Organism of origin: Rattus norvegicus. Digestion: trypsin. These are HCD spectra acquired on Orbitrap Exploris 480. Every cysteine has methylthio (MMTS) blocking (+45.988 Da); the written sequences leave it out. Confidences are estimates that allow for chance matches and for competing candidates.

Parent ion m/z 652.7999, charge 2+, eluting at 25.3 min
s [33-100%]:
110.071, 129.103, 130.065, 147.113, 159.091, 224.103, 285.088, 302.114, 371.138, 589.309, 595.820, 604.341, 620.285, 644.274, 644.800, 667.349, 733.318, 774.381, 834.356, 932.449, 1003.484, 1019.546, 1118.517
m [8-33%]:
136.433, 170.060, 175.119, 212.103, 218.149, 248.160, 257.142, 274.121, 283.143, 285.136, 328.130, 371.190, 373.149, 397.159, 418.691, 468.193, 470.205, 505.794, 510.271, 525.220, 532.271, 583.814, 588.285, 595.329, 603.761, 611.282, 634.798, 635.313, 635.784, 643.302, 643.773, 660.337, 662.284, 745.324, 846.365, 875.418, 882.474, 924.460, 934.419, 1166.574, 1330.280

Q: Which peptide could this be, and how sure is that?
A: WDAGTNQGQEAK
Reliability: confident, 99%

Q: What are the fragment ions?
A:
- Imm-W, 159.091
- y10, 1003.484
- precursor-NH3 2+, 644.274
- y11, 1118.517
- y1, 147.113
- y9, 932.449
- b2, 302.114
- y7, 774.381
- y1-H2O, 129.103
- y5, 532.271
- y6-NH3, 643.302
- b3, 373.149
- y8, 875.418
- a2, 274.121
- y2, 218.149
- y6, 660.337

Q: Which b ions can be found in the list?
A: b2 and b3.

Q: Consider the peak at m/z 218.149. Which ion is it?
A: m/z 218.149 = y2; the last 2 residues (AK), charge 1+.

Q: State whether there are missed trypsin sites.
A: There are none.

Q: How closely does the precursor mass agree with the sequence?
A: m/z (calc) = 652.7969; error = +4.6 ppm.